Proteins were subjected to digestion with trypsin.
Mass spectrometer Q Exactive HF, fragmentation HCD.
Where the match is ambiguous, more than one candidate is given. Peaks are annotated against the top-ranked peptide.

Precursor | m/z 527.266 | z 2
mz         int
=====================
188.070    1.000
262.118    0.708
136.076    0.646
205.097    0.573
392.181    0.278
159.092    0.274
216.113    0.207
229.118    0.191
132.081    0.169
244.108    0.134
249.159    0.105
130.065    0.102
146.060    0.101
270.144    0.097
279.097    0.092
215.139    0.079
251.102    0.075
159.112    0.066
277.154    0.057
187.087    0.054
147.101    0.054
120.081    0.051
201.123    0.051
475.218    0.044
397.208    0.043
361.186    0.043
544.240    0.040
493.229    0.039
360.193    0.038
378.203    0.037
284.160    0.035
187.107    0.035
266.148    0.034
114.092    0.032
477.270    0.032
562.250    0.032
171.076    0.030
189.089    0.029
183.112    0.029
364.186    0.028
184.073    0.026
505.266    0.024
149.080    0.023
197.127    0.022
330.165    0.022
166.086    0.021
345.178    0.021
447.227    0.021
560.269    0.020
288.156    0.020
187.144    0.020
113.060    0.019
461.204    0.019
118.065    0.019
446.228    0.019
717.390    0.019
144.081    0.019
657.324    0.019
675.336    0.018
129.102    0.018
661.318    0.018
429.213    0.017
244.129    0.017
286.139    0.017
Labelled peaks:
ion	m/z
y1 +W	205.097
y2 +G	262.118
y3 +V	361.186
b2 +ID	229.118
b3 +Y	392.181
b4 +I	505.266
y1-H2O	187.087
y2-H2O	244.108
b6-H2O	675.336
a2	201.123
a3	364.186
a4	477.270
int SV-CO	159.112
int SV	187.107
int IT-CO	187.144
int IT-H2O	197.127
int IT	215.139
int SVG	244.129
int YI-CO	249.159
int DY-CO	251.102
int TSV-H2O	270.144
int YI	277.154
int DY	279.097
int TSV	288.156
int TSVG	345.178
int YIT-H2O	360.193
int YIT	378.203
int DYIT	493.229
immonium Y	136.076
immonium W	159.092
Interpretation: IDYITSVGW (0.99)
Mods: none; Chemical formula: C50H72N10O15; Cleavages seen: 6 of 8; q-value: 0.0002; Neutral mass: 1052.517 Da; Cleavage: one end was not made by the enzyme; Residues whose order the peaks leave open: I1-D2, T5-S6